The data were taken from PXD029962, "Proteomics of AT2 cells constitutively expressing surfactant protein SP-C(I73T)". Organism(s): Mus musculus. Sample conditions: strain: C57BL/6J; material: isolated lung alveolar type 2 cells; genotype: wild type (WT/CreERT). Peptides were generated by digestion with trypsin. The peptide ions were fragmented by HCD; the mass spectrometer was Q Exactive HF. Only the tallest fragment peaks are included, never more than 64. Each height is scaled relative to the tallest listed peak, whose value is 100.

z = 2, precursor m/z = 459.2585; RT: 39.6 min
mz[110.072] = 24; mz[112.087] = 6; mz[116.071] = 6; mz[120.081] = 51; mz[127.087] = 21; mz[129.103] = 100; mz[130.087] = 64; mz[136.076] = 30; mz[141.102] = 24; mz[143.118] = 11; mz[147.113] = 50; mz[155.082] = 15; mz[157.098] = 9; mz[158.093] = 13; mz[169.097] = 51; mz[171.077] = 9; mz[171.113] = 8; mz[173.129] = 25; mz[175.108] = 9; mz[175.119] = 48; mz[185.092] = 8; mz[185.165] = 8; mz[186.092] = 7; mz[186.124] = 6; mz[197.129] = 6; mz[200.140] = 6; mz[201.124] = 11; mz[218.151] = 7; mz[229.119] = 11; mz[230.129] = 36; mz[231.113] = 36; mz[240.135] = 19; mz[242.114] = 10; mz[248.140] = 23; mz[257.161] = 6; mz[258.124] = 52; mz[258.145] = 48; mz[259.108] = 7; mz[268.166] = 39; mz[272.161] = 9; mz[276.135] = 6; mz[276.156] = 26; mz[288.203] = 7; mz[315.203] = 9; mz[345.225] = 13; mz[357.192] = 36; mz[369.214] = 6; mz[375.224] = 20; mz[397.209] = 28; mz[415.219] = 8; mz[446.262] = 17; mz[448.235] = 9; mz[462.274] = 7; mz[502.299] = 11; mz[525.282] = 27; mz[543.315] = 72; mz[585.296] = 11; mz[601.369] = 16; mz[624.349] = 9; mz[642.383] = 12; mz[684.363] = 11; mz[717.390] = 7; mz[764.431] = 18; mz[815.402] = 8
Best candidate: QFVPAVEK
Conf.: 99%
Close rivals: -
Mods: none
Monoisotopic mass: 916.5018 Da
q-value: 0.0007
Protein: Elongation factor G, mitochondrial (Gfm1, Q8K0D5)
Organism: Mus musculus
Neutral mass: 916.502 Da
Fragment annotation: 147.113 = y1, 276.156 = y2, 375.224 = y3, 446.262 = y4, 543.315 = y5, 272.161 = y5(2+), 642.383 = y6, 276.135 = b2, 129.103 = y1-18, 130.087 = y1-17, 258.145 = y2-18, 258.124 = b2-18, 259.108 = b2-17, 357.192 = b3-18, 525.282 = b5-18, 624.349 = b6-18, 248.140 = a2, 141.102 = PA-28 internal, 143.118 = AV-28 internal, 169.097 = PA internal, 171.113 = AV internal, 197.129 = VP internal, 201.124 = VE-28 internal, 229.119 = VE internal, 268.166 = VPA internal, 397.209 = PAVE internal, 120.081 = immonium F